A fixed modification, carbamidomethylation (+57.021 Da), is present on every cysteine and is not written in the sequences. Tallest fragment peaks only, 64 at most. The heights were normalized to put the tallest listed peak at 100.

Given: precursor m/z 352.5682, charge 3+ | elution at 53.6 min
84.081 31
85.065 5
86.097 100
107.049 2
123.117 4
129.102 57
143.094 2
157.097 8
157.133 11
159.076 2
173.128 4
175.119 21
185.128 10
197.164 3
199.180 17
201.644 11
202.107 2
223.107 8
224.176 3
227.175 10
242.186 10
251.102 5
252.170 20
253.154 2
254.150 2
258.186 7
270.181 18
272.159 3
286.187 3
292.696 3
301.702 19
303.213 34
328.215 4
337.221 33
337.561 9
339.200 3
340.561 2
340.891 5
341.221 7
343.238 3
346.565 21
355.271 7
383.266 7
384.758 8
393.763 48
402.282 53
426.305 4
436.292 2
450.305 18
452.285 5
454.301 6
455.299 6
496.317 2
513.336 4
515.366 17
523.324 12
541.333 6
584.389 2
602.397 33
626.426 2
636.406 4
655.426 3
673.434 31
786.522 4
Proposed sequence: (fo)-KLLASLVKR
Reliability: 0.85
Modified residues: formylation on the N-terminus; Elemental formula: C48H90N14O12; Calculated monoisotopic mass: 1054.6863 Da; Error: -3.3 ppm; Share of listed intensity explained: 90%; Protein: Transcription intermediary factor 1-beta (TRIM28, Q13263); Residues: 254-262; Organism: Homo sapiens; Observed mass: 1054.683 Da; Residues the ladder does not order: none
Peak annotations:
84.081 31 immonium K-NH3
85.065 5 none
86.097 100 immonium L/I
107.049 2 none
123.117 4 none
129.102 57 a1
143.094 2 none
157.097 8 b1
157.133 11 int. LA-CO
159.076 2 int. AS
173.128 4 none
175.119 21 y1
185.128 10 int. LA
197.164 3 none
199.180 17 int. LL-CO
201.644 11 y3²⁺
202.107 2 none
223.107 8 none
224.176 3 none
227.175 10 int. LL
242.186 10 a2
251.102 5 none
252.170 20 b2-H2O
253.154 2 b2-NH3
254.150 2 int. LAS-H2O
258.186 7 y4²⁺
270.181 18 b2
272.159 3 int. LAS
286.187 3 y2-NH3
292.696 3 y5-H2O²⁺
301.702 19 y5²⁺
303.213 34 y2
328.215 4 y6-H2O²⁺
337.221 33 y6²⁺
337.561 9 none
339.200 3 none
340.561 2 none
340.891 5 none
341.221 7 none
343.238 3 none
346.565 21 precursor-H2O³⁺
355.271 7 a3
383.266 7 b3
384.758 8 y7-H2O²⁺
393.763 48 y7²⁺
402.282 53 y3
426.305 4 a4
436.292 2 b4-H2O
450.305 18 y8²⁺
452.285 5 none
454.301 6 b4
455.299 6 none
496.317 2 none
513.336 4 a5
515.366 17 y4
523.324 12 b5-H2O
541.333 6 b5
584.389 2 y5-H2O
602.397 33 y5
626.426 2 none
636.406 4 b6-H2O
655.426 3 y6-H2O
673.434 31 y6
786.522 4 y7

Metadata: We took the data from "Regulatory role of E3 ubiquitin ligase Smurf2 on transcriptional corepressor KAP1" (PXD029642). Source species: Homo sapiens. Sample conditions: strain: HEK293T; material: cells; genotype: FLAG-KAP1 overexpression. The digestion used trypsin. Acquisition: HCD on Q Exactive.